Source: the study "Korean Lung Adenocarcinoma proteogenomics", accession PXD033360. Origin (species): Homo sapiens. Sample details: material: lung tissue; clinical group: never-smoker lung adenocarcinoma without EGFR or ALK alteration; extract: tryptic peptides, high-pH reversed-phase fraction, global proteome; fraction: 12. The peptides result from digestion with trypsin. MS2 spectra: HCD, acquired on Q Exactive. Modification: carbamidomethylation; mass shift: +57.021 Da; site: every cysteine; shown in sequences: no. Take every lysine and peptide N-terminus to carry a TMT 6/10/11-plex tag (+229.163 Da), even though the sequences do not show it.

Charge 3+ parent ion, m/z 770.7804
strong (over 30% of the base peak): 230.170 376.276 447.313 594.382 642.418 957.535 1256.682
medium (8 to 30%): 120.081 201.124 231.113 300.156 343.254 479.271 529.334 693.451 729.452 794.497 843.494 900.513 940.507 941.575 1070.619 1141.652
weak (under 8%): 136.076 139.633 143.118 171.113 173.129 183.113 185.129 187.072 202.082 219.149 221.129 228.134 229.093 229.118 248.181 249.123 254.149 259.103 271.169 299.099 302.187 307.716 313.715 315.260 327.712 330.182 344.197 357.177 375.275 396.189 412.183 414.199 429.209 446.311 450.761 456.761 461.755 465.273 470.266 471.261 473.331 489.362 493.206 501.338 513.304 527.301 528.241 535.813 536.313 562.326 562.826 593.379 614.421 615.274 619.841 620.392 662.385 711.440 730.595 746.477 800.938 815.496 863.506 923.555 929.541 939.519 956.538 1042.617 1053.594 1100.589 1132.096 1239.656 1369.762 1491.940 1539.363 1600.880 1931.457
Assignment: LWISNGGLADIFTVFAK, probability 0.99
PTMs: only the fixed ones; Formula: C105[13C]8H174N22[15N]2O27; Calculated mass: 2309.3189 Da; Share of listed intensity explained: 84%; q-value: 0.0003; Protein's organism: Homo sapiens; Measured neutral mass: 2309.319 Da
Labelled peaks: 376.276 [y1]; 447.313 [y2]; 594.382 [y3]; 693.451 [y4]; 794.497 [y5]; 343.254 [b1]; 529.334 [b2]; 642.418 [b3]; 729.452 [b4]; 843.494 [b5]; 900.513 [b6]; 957.535 [b7]; 1070.619 [b8]; 1141.652 [b9]; 1256.682 [b10]; 1369.762 [b11]; 923.555 [y6-H2O]; 711.440 [b4-H2O]; 939.519 [b7-H2O]; 940.507 [b7-NH3]; 1053.594 [b8-NH3]; 1239.656 [b10-NH3]; 315.260 [a1]; 501.338 [a2]; 614.421 [a3]; 815.496 [a5]; 929.541 [a7]; 1042.617 [a8]; 143.118 [int(GL-CO)]; 171.113 [int(GL)]; 173.129 [int(IS-CO)]; 183.113 [int(IS-H2O)]; 185.129 [int(LA)]; 187.072 [int(AD)]; 201.124 [int(IS)]; 202.082 [int(SN)]; 221.129 [int(FT-CO)]; 228.134 [int(GGL)]; 229.093 [int(NGG)]; 229.118 [int(DI)]; 231.113 [int(FT-H2O)]; 249.123 [int(FT)]; 259.103 [int(SNG)]; 300.156 [int(LAD)]; 357.177 [int(GLAD)]; 120.081 [imm(F)]; 230.170 [cleaved tag]